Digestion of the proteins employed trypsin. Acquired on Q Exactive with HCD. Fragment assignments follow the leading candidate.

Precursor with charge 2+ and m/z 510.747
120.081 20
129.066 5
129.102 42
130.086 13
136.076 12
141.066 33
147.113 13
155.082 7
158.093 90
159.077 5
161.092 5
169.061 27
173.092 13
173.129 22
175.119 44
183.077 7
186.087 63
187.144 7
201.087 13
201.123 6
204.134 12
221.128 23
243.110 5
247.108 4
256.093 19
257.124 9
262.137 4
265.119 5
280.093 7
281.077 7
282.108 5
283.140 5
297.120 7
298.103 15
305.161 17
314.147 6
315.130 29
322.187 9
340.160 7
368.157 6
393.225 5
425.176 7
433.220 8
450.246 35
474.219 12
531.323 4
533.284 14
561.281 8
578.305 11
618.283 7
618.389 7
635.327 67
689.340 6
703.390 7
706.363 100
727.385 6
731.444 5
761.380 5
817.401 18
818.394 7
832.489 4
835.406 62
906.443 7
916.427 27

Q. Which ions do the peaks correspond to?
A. 175.119 [y1 +R]; 322.187 [y2 +F]; 393.225 [y3 +A]; 450.246 [y4 +G]; 578.305 [y5 +Q]; 635.327 [y6 +G]; 706.363 [y7 +A]; 835.406 [y8 +E]; 906.443 [y9 +A]; 186.087 [b2 +NA]; 315.130 [b3 +E]; 305.161 [y2-NH3]; 433.220 [y4-NH3]; 561.281 [y5-NH3]; 689.340 [y7-NH3]; 817.401 [y8-H2O]; 169.061 [b2-NH3]; 297.120 [b3-H2O]; 298.103 [b3-NH3]; 368.157 [b4-H2O]; 425.176 [b5-H2O]; 158.093 [a2]; 129.066 [int. AG]; 173.092 [int. AE-CO]; 183.077 [int. AE-H2O]; 201.087 [int. AE]; 243.110 [int. GQG]; 257.124 [int. AGQ]; 314.147 [int. AGQG]; 120.081 [imm. F]

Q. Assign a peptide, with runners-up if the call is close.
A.
1) NAEAGQGAFR (0.99)

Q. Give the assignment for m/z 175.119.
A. The signal at m/z 175.119 corresponds to y1, namely the last residue (R), charge 1+.

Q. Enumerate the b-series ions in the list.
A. b2 and b3.

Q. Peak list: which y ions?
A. y1, y2, y3, y4, y5, y6, y7, y8 and y9.

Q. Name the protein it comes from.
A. Isoleucine--tRNA ligase (ileS, Q73JB2), residues 328 to 337.